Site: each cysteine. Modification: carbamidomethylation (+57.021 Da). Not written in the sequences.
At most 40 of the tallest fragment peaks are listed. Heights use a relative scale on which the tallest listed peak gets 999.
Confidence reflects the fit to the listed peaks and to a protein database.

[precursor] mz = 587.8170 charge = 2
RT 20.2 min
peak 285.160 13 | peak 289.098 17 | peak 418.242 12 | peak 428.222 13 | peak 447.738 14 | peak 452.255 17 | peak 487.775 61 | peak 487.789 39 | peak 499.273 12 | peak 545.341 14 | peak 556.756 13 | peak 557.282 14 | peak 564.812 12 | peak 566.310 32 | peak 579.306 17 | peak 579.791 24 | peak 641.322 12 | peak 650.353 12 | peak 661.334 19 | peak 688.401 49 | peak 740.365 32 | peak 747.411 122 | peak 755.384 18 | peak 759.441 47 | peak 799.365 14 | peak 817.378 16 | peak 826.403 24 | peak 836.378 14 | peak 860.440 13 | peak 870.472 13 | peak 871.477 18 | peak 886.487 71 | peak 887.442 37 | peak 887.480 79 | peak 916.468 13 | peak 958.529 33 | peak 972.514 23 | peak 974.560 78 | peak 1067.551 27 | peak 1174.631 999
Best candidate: AEARPTNFIR (confidence 99%)
Elemental formula: C51H83N17O15
Calculated mass: 1173.6255 Da
Explained intensity: 70%
Bonds covered: 6 of 9
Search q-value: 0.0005
Measured neutral mass: 1173.619 Da
Cleavage: one end was not made by the enzyme
Stretches of unproven order: A1-E2, T6-N7, I9-R10
Peaks accounted for:
ion	m/z
y5	650.353
y6	747.411
y7++	452.255
y8	974.560
y8++	487.775
b4	428.222
b7	740.365
b8	887.442
y3-NH3	418.242
y7-NH3	886.487
prec-NH3++	579.306
prec	1174.631

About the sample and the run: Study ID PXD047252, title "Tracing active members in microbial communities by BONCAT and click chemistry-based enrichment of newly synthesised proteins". Species listed for the study: Saccharomyces cerevisiae and Escherichia coli str. K-12 substr. W3110. Sample conditions: extract: newly synthesised protein eluate (amino acid-blocked streptavidin beads). Enzyme used for proteolysis: trypsin. Spectra were acquired on Bruker Daltonics timsTOF series.